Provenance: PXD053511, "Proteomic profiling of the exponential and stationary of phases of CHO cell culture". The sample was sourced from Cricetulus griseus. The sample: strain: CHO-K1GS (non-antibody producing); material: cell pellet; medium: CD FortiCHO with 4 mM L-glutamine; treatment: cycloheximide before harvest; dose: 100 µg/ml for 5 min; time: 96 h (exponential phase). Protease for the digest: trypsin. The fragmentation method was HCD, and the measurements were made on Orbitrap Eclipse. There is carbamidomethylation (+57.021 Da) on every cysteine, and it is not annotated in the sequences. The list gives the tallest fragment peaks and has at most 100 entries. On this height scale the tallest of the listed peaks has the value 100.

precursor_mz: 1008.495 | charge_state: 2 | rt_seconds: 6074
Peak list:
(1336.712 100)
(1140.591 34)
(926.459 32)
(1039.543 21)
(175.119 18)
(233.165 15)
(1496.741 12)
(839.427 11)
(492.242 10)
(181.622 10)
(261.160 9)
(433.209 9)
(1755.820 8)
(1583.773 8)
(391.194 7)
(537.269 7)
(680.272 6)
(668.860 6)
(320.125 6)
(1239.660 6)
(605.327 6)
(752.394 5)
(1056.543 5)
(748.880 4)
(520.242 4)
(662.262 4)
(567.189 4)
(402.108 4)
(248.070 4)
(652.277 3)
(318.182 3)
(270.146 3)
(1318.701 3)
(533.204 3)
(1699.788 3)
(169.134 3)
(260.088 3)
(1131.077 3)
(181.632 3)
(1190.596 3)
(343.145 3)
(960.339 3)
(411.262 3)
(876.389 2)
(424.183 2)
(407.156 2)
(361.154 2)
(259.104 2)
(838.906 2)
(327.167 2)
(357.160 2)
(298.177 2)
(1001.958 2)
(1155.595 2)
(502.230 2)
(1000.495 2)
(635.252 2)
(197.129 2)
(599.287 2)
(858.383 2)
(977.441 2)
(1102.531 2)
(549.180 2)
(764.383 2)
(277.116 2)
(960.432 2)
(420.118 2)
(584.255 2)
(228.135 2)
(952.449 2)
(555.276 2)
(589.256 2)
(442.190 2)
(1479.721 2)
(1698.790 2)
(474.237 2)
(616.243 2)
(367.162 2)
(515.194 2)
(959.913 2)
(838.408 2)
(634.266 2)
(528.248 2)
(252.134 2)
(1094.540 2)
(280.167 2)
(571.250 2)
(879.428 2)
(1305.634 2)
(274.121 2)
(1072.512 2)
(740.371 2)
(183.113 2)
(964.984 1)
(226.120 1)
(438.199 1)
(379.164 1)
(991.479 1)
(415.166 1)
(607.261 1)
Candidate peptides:
  LFGDSCPVTLSSFLTSER (99%)
Formula: C88H138N22O30S | Matched intensity: 75% | Cleavages seen: 15 of 17 | Stretches of unproven order: L1-F2, S16-E17
Matched peaks: 169.13 int. PV-CO, 175.12 y(1), 197.13 int. PV, 233.17 a(2), 248.07 int. SC, 260.09 int. GDS, 261.16 b(2), 280.17 int. PVT-H2O, 298.18 int. PVT, 318.18 b(3), 320.13 int. FGD, 357.16 int. CPV, 391.19 y(3), 407.16 int. FGDS, 411.26 int. PVTL, 420.12 int. GDSC, 433.21 b(4), 492.24 y(4), 502.23 b(5)-H2O, 520.24 b(5), 605.33 y(5), 652.28 a(6), 662.26 b(6)-H2O, 668.86 y(12)++, 680.27 b(6), 748.88 y(13)++, 752.39 y(6), 839.43 y(7), 858.38 b(8)-H2O, 876.39 b(8), 926.46 y(8), 977.44 b(9), 1039.54 y(9), 1072.51 b(10)-H2O, 1140.59 y(10), 1239.66 y(11), 1318.70 y(12)-H2O, 1336.71 y(12), 1479.72 y(13)-NH3, 1496.74 y(13), 1583.77 y(14), 1698.79 y(15), 1699.79 y(15) isotope, 1755.82 y(16)